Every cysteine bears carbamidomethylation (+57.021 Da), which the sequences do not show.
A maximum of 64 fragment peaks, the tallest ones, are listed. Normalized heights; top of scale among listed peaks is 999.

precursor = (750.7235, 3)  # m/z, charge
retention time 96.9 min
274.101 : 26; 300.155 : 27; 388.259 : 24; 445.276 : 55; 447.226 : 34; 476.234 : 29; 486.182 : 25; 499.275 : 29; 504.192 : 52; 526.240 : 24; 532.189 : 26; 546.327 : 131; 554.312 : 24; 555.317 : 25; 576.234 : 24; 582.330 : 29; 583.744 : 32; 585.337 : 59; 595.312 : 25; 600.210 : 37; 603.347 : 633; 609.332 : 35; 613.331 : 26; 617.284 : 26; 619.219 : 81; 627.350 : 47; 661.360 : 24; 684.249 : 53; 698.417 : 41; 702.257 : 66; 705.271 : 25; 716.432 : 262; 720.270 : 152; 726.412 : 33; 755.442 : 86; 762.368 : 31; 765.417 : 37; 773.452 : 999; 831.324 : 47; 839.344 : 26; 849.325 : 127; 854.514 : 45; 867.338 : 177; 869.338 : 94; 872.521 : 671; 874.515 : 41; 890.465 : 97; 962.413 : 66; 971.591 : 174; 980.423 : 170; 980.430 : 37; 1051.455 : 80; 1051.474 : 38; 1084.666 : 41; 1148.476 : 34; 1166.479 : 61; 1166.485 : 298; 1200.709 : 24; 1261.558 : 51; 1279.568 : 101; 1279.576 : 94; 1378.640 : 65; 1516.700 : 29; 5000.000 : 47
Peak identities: 388.26 = y_3, 445.28 = y_4, 546.33 = y_5, 603.35 = y_6, 716.43 = y_7, 773.45 = y_8, 872.52 = y_9, 971.59 = y_10, 1084.67 = y_11, 274.10 = b_3, 504.19 = b_5, 619.22 = b_6, 720.27 = b_7, 867.34 = b_8, 980.42 = b_9, 1051.46 = b_10, 1166.49 = b_11, 1279.57 = b_12, 1378.64 = b_13, 585.34 = y_6-H2O, 698.42 = y_7-H2O, 755.44 = y_8-H2O, 854.51 = y_9-H2O, 486.18 = b_5-H2O, 702.26 = b_7-H2O, 849.33 = b_8-H2O, 962.41 = b_9-H2O, 1148.48 = b_11-H2O, 1261.56 = b_12-H2O, 1516.70 = b_15-H2O, 839.34 = a_8, 300.16 = int IAD, 447.23 = int FIAD
Peptide matches:
* SGETEDTFIADLVVGLGTGQIK (99%)
PTMs: none | Theoretical neutral mass: 2249.1427 Da | Precursor error: +2.6 ppm | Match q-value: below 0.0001

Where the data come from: The analysed material came from Adineta vaga. Sample conditions: material: whole animal soluble protein extract. The protease here was trypsin. Mass spectrometer used: timsTOF Pro.